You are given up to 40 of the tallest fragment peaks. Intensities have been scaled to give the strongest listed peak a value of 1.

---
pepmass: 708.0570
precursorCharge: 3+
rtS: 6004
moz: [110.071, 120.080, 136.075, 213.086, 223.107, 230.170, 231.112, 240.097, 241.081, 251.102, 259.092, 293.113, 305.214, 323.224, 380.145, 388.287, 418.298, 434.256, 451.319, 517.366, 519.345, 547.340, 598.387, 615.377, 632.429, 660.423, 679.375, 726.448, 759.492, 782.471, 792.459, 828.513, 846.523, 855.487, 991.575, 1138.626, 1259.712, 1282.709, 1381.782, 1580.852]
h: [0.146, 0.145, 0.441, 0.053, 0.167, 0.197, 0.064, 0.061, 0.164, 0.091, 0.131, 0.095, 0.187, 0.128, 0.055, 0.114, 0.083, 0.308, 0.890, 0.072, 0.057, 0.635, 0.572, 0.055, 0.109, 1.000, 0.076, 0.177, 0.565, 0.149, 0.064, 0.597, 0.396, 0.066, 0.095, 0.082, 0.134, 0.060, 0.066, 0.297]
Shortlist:
* (tmtpro)-ELLVSYEEEQFK(tmtpro) - near certain, 99%
Modifications: a TMTpro tag on the N-terminus and a TMTpro tag on K12; Monoisotopic mass: 2121.1491 Da; Precursor error: +0.0 ppm; Explained intensity: 79%; Bond coverage: 10 of 11; Source protein: Ribosomal biogenesis protein LAS1L (Las1l, A2BE28); Protein positions: 255-266; Measured neutral mass: 2121.149 Da; Residues whose order the peaks leave open: Y6-E7
Peak identities: imm F at 120.080, imm Y at 136.075, internal-SY-CO at 223.107, internal-EE-H2O at 241.081, internal-SY at 251.102, internal-EE at 259.092, internal-YE at 293.113, intact tag at 305.214, internal-SYE at 380.145, b1 at 434.256, y1 at 451.319, a2 at 519.345, b2 at 547.340, y2 at 598.387, a3 at 632.429, b3 at 660.423, y3 at 726.448, b4 at 759.492, b5-H2O at 828.513, b5 at 846.523, y4 at 855.487, b6-H2O at 991.575, b7 at 1138.626

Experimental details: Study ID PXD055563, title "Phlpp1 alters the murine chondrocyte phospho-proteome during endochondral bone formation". The origin of the sample is Mus musculus. Experimental condition: material: chondrocytes; extract: total protein (unenriched); fraction: 10. Digestion protease: trypsin. Spectra were acquired on Orbitrap Fusion Lumos.